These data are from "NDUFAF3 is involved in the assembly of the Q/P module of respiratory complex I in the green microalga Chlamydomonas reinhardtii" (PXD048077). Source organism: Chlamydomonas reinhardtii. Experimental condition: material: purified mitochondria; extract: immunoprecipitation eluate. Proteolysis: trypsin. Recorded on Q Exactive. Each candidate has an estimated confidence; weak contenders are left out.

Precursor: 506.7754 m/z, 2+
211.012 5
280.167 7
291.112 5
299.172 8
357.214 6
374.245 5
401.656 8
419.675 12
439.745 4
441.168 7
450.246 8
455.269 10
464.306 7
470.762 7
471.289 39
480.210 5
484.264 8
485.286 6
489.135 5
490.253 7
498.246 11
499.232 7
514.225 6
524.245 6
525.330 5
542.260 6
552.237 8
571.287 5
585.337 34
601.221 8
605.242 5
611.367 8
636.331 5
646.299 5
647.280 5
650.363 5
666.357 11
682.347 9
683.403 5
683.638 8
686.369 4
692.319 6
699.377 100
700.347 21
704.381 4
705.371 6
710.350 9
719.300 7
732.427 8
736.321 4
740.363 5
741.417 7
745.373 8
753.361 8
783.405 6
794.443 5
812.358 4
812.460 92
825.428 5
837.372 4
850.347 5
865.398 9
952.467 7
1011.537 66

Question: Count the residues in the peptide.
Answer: 9 residues.

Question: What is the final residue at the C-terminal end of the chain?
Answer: It is lysine (K).

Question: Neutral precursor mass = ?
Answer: Neutral mass = 2 × (m/z − 1.00728) = 1011.536 Da.

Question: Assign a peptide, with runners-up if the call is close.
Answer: AELNNPNIK
Certainty: firm, 99%

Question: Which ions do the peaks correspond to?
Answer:
y3	374.245
y4	471.289
y5	585.337
y6	699.377
y7	812.460
b5	542.260
b7	753.361
y3-NH3	357.214
y6-NH3	682.347
b5-H2O	524.245
b7-NH3	736.321

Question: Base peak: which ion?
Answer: The signal at m/z 699.377 is annotated y6: the last 6 residues (NNPNIK), charge 1+.